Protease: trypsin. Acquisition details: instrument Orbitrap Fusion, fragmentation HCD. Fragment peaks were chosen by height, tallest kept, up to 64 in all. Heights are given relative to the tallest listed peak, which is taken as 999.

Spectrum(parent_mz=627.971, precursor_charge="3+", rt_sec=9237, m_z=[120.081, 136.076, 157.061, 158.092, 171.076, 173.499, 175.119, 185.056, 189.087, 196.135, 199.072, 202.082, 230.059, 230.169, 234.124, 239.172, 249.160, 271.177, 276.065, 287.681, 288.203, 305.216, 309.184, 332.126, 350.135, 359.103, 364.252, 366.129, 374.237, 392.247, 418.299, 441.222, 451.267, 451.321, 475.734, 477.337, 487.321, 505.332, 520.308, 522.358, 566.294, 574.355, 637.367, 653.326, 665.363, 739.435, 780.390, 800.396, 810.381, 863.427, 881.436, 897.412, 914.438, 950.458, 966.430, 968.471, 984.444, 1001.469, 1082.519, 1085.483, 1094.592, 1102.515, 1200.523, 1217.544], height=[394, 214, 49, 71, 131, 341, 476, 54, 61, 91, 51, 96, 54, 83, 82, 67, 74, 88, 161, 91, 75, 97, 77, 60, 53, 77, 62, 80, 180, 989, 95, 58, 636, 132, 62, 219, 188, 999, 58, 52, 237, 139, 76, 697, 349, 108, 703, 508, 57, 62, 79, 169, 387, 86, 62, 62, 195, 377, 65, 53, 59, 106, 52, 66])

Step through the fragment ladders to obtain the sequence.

With m/z 627.971 and charge 3+, the precursor has a neutral mass of 1880.891 Da.

y series | from C-terminus | start H2O + H+ (19.018):
y1 175.119: +156.101 = R
y2 288.203: +113.084 = L/I
y3 451.267: +163.064 = Y
y4 566.294: +115.027 = D
y5 653.326: +87.032 = S
y6 800.396: +147.070 = F
y7 914.438: +114.042 = N
y8 1001.469: +87.031 = S
y9 1102.515: +101.046 = T
y10 1217.544: +115.029 = D
Whole peptide (MH+) minus the last y ion: 664.35 = an unread stretch

Here is the b series, read from the N-terminus and starting from a proton (1.007):
b1 392.247: +391.240 = S with the terminal +304.21
b2 505.332: +113.085 = L/I
b3 665.363: +160.031 = C(+57.02)
b4 780.390: +115.027 = D
b5 881.436: +101.046 = T
b6 968.471: +87.035 = S
b7 1082.519: +114.048 = N

Answer: the peptide is (+304.21)-SIC(+57.02)DTSNFSDYIR, with calculated mass 1880.890 Da. The mass differences alone cannot distinguish L from I.

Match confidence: confident
Labelled peaks: b2 = 505.332 | b1 = 392.247 | b4 = 780.390 | y5 = 653.326 | y3 = 451.267 | y6 = 800.396 | y1 = 175.119 | F immonium = 120.081 | y7 = 914.438 | y8 = 1001.469 | b3 = 665.363 | y4 = 566.294 | a2 = 477.337 | Y immonium = 136.076 | y8-NH3 = 984.444 | b2-H2O = 487.321 | y7-NH3 = 897.412 | internal-C(+57.02)D = 276.065 | internal-TS-H2O = 171.076 | y9 = 1102.515 | tag ion = 305.216 | internal-SN = 202.082 | y2-NH3 = 271.177 | b6-H2O = 950.458 | internal-SDY = 366.129 | b5 = 881.436 | a3 = 637.367 | y2 = 288.203 | y1-NH3 = 158.092 | y10 = 1217.544 | b7 = 1082.519 | b5-H2O = 863.427 | a1 = 364.252 | b6 = 968.471 | internal-TS = 189.087 | internal-FSD-H2O = 332.126 | y9-NH3 = 1085.483 | internal-FSD = 350.135 | y10-NH3 = 1200.523